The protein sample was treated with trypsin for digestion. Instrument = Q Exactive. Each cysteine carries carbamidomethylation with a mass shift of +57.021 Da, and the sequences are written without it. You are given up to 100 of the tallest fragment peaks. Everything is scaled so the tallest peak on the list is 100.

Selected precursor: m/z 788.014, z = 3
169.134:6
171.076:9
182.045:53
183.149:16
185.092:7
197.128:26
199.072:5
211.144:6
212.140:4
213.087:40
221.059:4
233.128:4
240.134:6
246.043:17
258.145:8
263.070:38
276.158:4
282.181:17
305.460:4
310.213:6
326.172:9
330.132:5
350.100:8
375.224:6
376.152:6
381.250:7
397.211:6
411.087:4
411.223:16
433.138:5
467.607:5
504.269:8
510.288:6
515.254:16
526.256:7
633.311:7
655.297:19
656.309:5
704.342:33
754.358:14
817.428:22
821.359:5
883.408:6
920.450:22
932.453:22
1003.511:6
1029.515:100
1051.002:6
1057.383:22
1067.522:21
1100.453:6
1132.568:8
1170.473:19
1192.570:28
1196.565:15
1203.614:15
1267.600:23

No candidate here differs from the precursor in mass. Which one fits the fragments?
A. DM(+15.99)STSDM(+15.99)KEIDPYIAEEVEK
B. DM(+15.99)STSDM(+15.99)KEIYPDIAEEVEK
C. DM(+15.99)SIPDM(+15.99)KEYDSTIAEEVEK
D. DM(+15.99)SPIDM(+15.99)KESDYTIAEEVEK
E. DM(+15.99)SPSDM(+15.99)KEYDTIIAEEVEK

It is B, DM(+15.99)STSDM(+15.99)KEIYPDIAEEVEK.

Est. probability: 99%
Fragment matches: internal-PD-CO = 185.092, b2-CH4SO = 199.072, internal-PD = 213.087, y2-H2O = 258.145, b2 = 263.070, y2 = 276.158, internal-PDI = 326.172, internal-AEE = 330.132, b3 = 350.100, y3 = 375.224, internal-YPD = 376.152, internal-PDIA = 397.211, b4-H2O = 433.138, y4 = 504.269, y9^2 = 515.254, y5 = 633.311, internal-PDIAEE = 655.297, y6 = 704.342, y7 = 817.428, y8 = 932.453, y9 = 1029.515, b9 = 1057.383, b10 = 1170.473, y10 = 1192.570